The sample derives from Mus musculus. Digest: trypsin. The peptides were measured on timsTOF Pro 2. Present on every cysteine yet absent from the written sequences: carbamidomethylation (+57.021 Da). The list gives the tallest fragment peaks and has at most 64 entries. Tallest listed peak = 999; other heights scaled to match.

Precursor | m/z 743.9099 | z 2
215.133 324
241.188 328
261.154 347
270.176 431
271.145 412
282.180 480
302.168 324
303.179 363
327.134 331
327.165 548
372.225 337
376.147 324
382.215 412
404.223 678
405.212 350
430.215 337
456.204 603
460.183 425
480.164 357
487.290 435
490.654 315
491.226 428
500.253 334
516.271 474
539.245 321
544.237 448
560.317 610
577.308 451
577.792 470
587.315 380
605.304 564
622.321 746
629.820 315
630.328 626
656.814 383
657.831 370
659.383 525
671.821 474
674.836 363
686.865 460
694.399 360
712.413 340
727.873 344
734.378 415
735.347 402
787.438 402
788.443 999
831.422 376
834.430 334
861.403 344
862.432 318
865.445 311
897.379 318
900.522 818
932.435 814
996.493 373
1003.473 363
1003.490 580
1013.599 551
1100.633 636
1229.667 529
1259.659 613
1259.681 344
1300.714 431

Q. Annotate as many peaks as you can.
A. 303.179 (y2) | 404.223 (y3) | 560.317 (y5) | 659.383 (y6) | 787.438 (y7) | 900.522 (y8) | 1013.599 (y9) | 1100.633 (y10) | 1229.667 (y11) | 1300.714 (y12) | 456.204 (b5-H2O)

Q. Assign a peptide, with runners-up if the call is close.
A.
1) SVAESLLQVGVTQR [0.99]